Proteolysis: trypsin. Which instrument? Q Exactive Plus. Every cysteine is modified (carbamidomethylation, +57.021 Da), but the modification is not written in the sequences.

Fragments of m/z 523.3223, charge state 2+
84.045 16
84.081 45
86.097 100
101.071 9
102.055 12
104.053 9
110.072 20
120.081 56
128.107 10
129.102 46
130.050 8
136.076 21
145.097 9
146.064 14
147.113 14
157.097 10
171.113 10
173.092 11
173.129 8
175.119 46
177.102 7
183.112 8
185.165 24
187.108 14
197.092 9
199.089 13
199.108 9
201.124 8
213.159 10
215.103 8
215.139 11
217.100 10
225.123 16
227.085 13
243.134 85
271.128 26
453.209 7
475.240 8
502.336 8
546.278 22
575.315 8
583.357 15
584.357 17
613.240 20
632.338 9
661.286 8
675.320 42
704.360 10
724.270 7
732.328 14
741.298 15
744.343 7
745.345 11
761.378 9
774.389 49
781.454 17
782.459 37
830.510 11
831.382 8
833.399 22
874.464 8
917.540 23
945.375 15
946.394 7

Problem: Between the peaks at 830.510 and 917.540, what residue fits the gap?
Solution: gap=87.030; residue=serine (S); residue mass=87.032

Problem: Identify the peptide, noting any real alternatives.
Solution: KSTNLLLTR
Confidence in the match: firm

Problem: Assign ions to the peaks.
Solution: 84.081 = imm. K-NH3, 86.097 = imm. L/I, 175.119 = y1, 199.108 = b2-NH3, 502.336 = y4, 830.510 = y7, 917.540 = y8